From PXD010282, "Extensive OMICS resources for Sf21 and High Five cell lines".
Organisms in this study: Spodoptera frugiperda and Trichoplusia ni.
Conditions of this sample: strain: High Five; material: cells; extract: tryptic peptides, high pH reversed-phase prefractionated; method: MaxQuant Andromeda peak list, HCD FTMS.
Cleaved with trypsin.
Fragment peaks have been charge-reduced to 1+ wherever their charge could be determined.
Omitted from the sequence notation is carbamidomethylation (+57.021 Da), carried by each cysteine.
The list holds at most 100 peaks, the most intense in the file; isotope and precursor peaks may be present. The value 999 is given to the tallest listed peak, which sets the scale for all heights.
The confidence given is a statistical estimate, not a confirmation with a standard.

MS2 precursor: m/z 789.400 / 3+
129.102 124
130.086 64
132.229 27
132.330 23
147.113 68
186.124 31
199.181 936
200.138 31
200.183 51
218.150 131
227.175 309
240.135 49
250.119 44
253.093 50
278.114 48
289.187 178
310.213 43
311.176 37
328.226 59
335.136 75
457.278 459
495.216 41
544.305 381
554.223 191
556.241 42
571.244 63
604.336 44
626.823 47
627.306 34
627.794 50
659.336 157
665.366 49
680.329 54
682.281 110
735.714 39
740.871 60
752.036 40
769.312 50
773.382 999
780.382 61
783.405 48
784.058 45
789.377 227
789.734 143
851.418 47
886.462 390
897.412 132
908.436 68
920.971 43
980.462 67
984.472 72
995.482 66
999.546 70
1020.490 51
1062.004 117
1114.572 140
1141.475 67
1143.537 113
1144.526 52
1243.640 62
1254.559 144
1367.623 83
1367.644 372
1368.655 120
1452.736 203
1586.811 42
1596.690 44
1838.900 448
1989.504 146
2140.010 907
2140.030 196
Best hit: LITAEHDQSKEDLINDSPAAAK (99%)
Molecular formula: C100H164N28O38 | Calculated mass: 2365.1761 Da | Share of listed intensity explained: 72% | Bond coverage: 18 of 21 | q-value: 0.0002 | Organism: Trichoplusia ni | Precursor neutral mass: 2365.178 Da
Peak labels: 147.113 y1, 218.150 y2, 289.187 y3, 457.278 y5, 544.305 y6, 659.336 y7, 773.382 y8, 886.462 y9, 999.546 y10, 1114.572 y11, 1586.811 y15, 851.418 y16^2, 1838.900 y17, 984.472 y18^2, 680.329 y19^3, 2140.010 y20, 227.175 b2, 328.226 b3, 665.366 b6, 780.382 b7, 908.436 b8, 995.482 b9, 626.823 b11^2, 1367.644 b12, 740.871 b13^2, 129.102 y1-18, 130.086 y1-17, 200.138 y2-18, 1062.004 y20-17^2, 310.213 b3-18, 199.181 a2, 783.405 p-18^3, 240.135 int(PAA), 253.093 int(HD), 200.183 a2+i, 1368.655 b12+i